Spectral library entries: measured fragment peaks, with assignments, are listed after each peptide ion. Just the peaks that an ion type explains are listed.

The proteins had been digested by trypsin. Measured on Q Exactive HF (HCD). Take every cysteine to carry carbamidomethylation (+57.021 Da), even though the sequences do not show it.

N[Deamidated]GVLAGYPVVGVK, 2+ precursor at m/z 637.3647
Masse 818.479 Int. 100 <y_8>
Masse 889.516 Int. 97 <y_9>
Masse 272.125 Int. 72 <b_3>
Masse 598.394 Int. 54 <y_6>
Masse 1002.604 Int. 49 <y_10>
Masse 244.130 Int. 36 <a_3>
Masse 402.273 Int. 20 <y_4>
Masse 303.204 Int. 18 <y_3>
Masse 761.455 Int. 16 <y_7>
Masse 428.253 Int. 15 <a_5>
Masse 385.209 Int. 15 <b_4>
Masse 147.113 Int. 9 <y_1>
Masse 185.129 Int. 8 <internal LA>
Masse 456.246 Int. 8 <b_5>
Masse 173.056 Int. 8 <b_2>
Masse 157.134 Int. 8 <internal LA-CO>
Masse 213.160 Int. 8 <internal VL>
Masse 185.165 Int. 7 <internal VL-CO>
Masse 136.076 Int. 7 <imm. Y>
Masse 169.134 Int. 7 <internal PV-CO>
Masse 296.197 Int. 7 <internal PVV>
Masse 452.287 Int. 5 <internal PVVGV>
Masse 353.220 Int. 5 <internal PVVG>
Masse 145.061 Int. 4 <a_2>
Masse 197.128 Int. 4 <internal PV>
Masse 242.150 Int. 3 <internal LAG>
Masse 318.147 Int. 3 <internal GYP>
How sure: 0.98

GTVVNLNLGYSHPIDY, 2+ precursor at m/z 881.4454
Masse 240.135 Int. 100 <b_3-H2O>
Masse 1178.547 Int. 43 <y_10>
Masse 951.426 Int. 42 <y_8>
Masse 1405.687 Int. 41 <y_12>
Masse 258.146 Int. 27 <b_3>
Masse 644.315 Int. 26 <y_5>
Masse 1291.640 Int. 26 <y_11>
Masse 1064.512 Int. 22 <y_9>
Masse 507.248 Int. 22 <y_4>
Masse 445.186 Int. 16 <internal GYSH>
Masse 731.337 Int. 15 <y_6>
Masse 454.230 Int. 13 <b_5-NH3>
Masse 584.336 Int. 13 <b_6>
Masse 1504.767 Int. 11 <y_13>
Masse 1388.682 Int. 11 <y_12-NH3>
Masse 626.299 Int. 11 <y_5-H2O>
Masse 228.135 Int. 10 <internal NL>
Masse 329.221 Int. 10 <a_4>
Masse 567.320 Int. 9 <b_6-NH3>
Masse 235.119 Int. 9 <internal HP>
Masse 894.413 Int. 9 <y_7>
Masse 211.144 Int. 9 <internal PI>
Masse 183.150 Int. 8 <internal PI-CO>
Masse 214.120 Int. 8 <internal VN>
Masse 326.171 Int. 7 <internal PID>
Masse 313.187 Int. 7 <internal VVN>
Masse 453.246 Int. 6 <b_5-H2O>
Masse 225.098 Int. 6 <internal SH>
Masse 357.217 Int. 6 <b_4>
Masse 463.229 Int. 5 <internal HPID>
How sure: 0.99

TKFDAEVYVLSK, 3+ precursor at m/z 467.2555
Masse 609.362 Int. 100 <y_5>
Masse 234.146 Int. 85 <y_2>
Masse 692.329 Int. 71 <b_6>
Masse 347.230 Int. 66 <y_3>
Masse 446.298 Int. 53 <y_4>
Masse 563.277 Int. 31 <b_5>
Masse 708.433 Int. 25 <y_6>
Masse 147.112 Int. 22 <y_1>
How sure: 0.99